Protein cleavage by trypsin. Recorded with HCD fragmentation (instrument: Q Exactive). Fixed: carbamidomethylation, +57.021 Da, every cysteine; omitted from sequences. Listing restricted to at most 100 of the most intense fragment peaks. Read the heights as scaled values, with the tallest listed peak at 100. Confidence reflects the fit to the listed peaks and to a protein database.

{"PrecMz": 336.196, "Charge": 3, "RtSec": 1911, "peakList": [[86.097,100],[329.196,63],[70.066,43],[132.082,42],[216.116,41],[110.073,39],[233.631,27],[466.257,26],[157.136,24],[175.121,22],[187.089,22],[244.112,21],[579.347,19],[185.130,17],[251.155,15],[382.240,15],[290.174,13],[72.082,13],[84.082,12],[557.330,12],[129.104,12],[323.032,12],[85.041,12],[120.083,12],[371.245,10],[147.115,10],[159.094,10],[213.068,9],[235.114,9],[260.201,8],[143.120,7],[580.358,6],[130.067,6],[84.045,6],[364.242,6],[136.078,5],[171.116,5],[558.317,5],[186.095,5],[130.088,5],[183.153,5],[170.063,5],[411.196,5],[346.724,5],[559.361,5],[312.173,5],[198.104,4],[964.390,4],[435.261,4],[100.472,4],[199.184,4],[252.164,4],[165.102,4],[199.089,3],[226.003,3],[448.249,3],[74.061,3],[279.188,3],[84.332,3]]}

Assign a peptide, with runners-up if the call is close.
{"GWALLHPGR": "99%"}

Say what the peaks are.
- 175.121: y1+
- 329.196: y3+
- 165.102: y3++
- 466.257: y4+
- 233.631: y4++
- 579.347: y5+
- 290.174: y5++
- 346.724: y6++
- 382.240: y7++
- 244.112: b2+
- 312.173: y3-NH3+
- 448.249: y4-H2O+
- 216.116: a2+
- 157.136: internal AL-CO
- 185.130: internal AL
- 251.155: internal LH
- 70.066: P immonium
- 86.097: L/I immonium
- 110.073: H immonium
- 159.094: W immonium

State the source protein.
Multifunctional procollagen lysine hydroxylase and glycosyltransferase LH3 (PLOD3, O60568), residues 706 to 714.